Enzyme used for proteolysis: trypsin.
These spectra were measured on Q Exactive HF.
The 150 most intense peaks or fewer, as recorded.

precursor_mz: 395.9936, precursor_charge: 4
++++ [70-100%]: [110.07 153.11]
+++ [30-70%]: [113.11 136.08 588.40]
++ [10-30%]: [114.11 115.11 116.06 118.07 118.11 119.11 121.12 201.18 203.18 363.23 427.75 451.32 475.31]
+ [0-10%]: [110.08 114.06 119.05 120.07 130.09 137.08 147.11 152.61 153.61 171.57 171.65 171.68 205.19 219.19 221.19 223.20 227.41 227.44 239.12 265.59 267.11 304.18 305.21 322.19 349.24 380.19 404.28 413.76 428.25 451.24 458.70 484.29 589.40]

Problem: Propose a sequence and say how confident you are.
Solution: (itraq8)-VALHELYK(itraq8)
Estimated confidence: high, 99%

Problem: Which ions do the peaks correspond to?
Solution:
immonium H 110.07
reporter 113.11
reporter 114.11
reporter 115.11
reporter 118.11
reporter 119.11
reporter 121.12
immonium Y 136.08
immonium Y isotope 137.08
internal-HE 267.11
internal-ALH 322.19
b4²⁺ 363.23
internal-LHE 380.19
b1 404.28
b5²⁺ 427.75
b5²⁺ isotope 428.25
y1 451.32
b2 475.31
b6²⁺ 484.29
b3 588.40
b3 isotope 589.40

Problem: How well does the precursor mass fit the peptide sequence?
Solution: Theoretical m/z = 395.9960, thus error = -6.0 ppm.

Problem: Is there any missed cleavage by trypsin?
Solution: None were missed.

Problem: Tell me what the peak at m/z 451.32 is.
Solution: The ion y1 gives the peak at m/z 451.32; it corresponds to the last residue (K), charge 1+.